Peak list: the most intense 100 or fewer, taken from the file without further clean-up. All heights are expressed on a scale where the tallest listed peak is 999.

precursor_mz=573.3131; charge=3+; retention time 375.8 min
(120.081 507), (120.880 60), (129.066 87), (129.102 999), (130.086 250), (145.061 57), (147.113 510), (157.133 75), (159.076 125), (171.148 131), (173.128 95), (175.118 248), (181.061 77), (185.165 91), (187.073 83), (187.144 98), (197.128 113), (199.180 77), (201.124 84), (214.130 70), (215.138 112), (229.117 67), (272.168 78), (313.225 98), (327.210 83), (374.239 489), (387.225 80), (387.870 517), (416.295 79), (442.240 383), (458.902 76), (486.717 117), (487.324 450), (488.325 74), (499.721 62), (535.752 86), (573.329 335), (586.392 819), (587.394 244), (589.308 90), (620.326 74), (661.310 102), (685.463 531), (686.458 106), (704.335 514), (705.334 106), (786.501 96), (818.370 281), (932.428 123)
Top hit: GRIDFDNNTVVLGGIK - 0.99
Modified residues: none | Elemental formula: C75H124N22O24 | Monoisotopic mass: 1716.9159 Da | Share of listed intensity explained: 68% | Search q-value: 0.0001 | Protein: glutamine--fructose-6-phosphate transaminase (isomerizing) (TRIADDRAFT_49689, B3RLP7) | Residues the ladder does not order: G1-R2, G13-I15
Identified fragments: 129.102 (y_1-H2O) | 586.392 (y_6) | 685.463 (y_7) | 704.335 (b_6) | 147.113 (y_1) | 120.081 (imm. F) | 374.239 (y_4) | 487.324 (y_5) | 442.240 (b_4) | 818.370 (b_7) | 130.086 (y_1-NH3) | 587.394 (y_6 M+1) | 932.428 (b_8) | 705.334 (b_6 M+1) | 786.501 (y_8) | 173.128 (int. TV-CO) | 589.308 (b_5) | 201.124 (int. TV) | 327.210 (b_3) | 488.325 (y_5 M+1) | 214.130 (b_2) | 229.117 (int. ID)

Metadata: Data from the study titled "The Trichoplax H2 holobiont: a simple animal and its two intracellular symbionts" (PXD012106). The origin of the sample is Trichoplax sp. H2. Sample conditions: material: whole animals. Digest: trypsin. Recorded with HCD fragmentation (instrument: Q Exactive).